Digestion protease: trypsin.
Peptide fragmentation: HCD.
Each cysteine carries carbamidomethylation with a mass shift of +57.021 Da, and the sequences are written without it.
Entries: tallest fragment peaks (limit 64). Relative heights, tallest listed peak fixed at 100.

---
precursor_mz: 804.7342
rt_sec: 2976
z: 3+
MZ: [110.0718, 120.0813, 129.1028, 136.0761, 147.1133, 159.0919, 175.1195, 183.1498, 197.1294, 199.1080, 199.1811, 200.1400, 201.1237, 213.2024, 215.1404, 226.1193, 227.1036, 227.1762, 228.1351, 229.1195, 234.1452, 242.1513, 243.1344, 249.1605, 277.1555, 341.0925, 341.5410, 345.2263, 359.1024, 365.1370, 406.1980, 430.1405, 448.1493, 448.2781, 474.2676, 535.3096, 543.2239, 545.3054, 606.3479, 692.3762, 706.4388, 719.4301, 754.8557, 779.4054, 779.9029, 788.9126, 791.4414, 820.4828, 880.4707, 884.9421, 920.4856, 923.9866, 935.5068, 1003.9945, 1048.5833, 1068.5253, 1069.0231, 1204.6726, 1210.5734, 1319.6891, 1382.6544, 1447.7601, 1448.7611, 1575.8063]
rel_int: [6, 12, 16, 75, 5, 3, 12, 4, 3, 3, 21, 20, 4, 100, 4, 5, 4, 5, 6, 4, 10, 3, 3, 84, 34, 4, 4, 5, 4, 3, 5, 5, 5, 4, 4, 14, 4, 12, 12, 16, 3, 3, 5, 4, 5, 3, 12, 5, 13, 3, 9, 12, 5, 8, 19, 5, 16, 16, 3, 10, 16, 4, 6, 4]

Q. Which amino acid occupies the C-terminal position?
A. It is arginine (R).

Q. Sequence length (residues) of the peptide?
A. Length: 21 residues.

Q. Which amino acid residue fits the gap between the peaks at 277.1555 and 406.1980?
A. The match is glutamate (E): gap 129.0425, residue mass 129.0426.

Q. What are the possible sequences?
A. YLECSALQQDGVKEVFAEAVR [99%]

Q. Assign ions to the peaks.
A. 175.12 -> y1+ +R | 345.23 -> y3+ +AV | 474.27 -> y4+ +E | 545.31 -> y5+ +A | 692.38 -> y6+ +F | 791.44 -> y7+ +V | 920.49 -> y8+ +E | 1048.58 -> y9+ +K | 1204.67 -> y11+ +GV | 1319.69 -> y12+ +D | 1447.76 -> y13+ +Q | 1575.81 -> y14+ +Q | 880.47 -> y16++ +AL | 923.99 -> y17++ +S | 1003.99 -> y18++ +C | 1068.53 -> y19++ +E | 277.16 -> b2+ +YL | 406.20 -> b3+ +E | 779.41 -> y14-H2O++ | 779.90 -> y14-NH3++ | 249.16 -> a2+ | 201.12 -> internal-EV-CO | 215.14 -> internal-LE-CO | 229.12 -> internal-EV | 242.15 -> internal-LQ | 243.13 -> internal-LE | 448.15 -> internal-ECSA | 120.08 -> F immonium | 136.08 -> Y immonium | 1448.76 -> y13+ isotope

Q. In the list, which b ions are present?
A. b2 and b3.

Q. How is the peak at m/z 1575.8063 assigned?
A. Peak at m/z 1575.8063, assigned y14+: the last 14 residues (QQDGVKEVFAEAVR), charge 1+.

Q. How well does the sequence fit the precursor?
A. The error is +0.7 ppm, given a calculated m/z of 804.7336.